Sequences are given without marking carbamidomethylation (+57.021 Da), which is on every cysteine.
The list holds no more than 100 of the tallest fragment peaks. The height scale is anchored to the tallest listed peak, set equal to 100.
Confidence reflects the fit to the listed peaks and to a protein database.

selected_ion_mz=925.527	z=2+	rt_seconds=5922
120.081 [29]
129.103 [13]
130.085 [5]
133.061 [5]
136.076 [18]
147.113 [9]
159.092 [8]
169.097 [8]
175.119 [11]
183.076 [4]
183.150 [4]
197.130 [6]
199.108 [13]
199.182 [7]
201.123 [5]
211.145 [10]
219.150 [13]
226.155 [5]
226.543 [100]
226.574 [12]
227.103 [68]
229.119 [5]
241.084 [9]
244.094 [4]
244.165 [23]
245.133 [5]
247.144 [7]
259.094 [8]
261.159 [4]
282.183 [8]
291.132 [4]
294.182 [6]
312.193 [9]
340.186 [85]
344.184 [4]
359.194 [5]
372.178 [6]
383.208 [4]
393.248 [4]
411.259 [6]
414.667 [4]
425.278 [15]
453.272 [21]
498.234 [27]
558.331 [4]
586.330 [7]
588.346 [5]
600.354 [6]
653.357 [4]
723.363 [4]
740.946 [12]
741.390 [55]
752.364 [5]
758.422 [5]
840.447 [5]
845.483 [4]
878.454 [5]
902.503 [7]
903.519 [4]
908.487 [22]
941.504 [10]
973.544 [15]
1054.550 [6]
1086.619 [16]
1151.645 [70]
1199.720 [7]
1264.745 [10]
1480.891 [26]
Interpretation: FVPEILPLTVPWVDPK 99%
PTMs: none
Explained intensity: 48%
Backbone bonds with an ion: 9 of 15
Neutral mass: 1849.039 Da
Order not shown by the fragments: F1-V2, P3-I5, P7-L8, P11-V13
Assigned peaks: 340.186: internal PEI, 1151.645: y10, 741.390: y6, 120.081: Imm-F, 498.234: internal PWVD, 244.165: y2, 453.272: internal PEIL, 425.278: internal LPLT, 129.103: y1-18, 219.150: a2, 1264.745: y11, 941.504: y8, 147.113: y1, 312.193: internal PLT, 159.092: Imm-W, 586.330: b5, 247.144: b2, 411.259: internal PLTV, 294.182: internal PLT-18, 840.447: y7, 359.194: y3, 226.155: y2-18, 130.085: y1-17, 383.208: internal VPW, 558.331: a5

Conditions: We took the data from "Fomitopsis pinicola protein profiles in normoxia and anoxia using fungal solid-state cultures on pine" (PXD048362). Sample from Fomitopsis pinicola. The digestion used trypsin. Recorded on Orbitrap Exploris 480.